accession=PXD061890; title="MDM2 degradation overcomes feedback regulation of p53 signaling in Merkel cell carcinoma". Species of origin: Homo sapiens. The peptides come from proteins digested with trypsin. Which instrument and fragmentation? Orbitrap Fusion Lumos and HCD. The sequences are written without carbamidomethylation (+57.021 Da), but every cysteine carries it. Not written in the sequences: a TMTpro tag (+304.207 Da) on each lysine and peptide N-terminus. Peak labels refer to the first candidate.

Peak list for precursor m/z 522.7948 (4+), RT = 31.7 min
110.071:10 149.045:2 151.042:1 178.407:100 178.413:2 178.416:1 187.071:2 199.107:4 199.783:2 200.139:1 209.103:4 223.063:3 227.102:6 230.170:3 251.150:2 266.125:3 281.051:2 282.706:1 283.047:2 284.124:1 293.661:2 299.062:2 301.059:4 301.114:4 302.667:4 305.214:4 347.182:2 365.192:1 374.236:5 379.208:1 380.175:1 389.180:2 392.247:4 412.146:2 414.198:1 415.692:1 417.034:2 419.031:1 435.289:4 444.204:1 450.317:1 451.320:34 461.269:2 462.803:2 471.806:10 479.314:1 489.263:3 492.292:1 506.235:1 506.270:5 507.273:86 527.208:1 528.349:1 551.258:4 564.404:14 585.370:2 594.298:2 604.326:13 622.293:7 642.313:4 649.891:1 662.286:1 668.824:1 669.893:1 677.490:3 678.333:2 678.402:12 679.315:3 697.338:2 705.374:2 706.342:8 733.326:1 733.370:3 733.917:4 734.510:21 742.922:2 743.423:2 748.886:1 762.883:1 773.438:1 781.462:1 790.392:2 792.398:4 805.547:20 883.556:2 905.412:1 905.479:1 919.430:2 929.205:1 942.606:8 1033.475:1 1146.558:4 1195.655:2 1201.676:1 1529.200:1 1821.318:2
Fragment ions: 451.32: y1 +K; 564.40: y2 +L; 282.71: y2++; 677.49: y3 +L; 734.51: y4 +G; 805.55: y5 +A; 942.61: y6 +H; 471.81: y6++; 528.35: y7++ +I; 585.37: y8++ +N; 649.89: y9++ +E; 678.40: y10++ +G; 742.92: y11++ +E; 392.25: b1 +S; 507.27: b2 +D; 604.33: b3 +P; 733.37: b4 +E; 790.39: b5 +G; 919.43: b6 +E; 1033.48: b7 +N; 1146.56: b8 +I; 642.31: b9++ +H; 706.34: b11++ +AG; 762.88: b12++ +L; 669.89: y10-NH3++; 733.92: y11-H2O++; 489.26: b2-H2O; 668.82: b10-H2O++; 697.34: b11-H2O++; 705.37: a4; 187.07: int EG; 199.11: int PE-CO; 209.10: int HA; 227.10: int PE; 251.15: int IH; 266.13: int HAG; 284.12: int PEG; 301.11: int GEN; 365.19: int NIH; 379.21: int IHAG; 414.20: int GENI; 527.21: int PEGEN; 110.07: imm. H; 305.21: whole tag; 743.42: y11++ isotope
Interpretation: SDPEGENIHAGLLK
Probability: 99%
Modifications: only the fixed ones; Matched intensity: 61%; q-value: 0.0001; Protein's organism: Homo sapiens; Neutral mass: 2087.150 Da; Residues the ladder does not order: none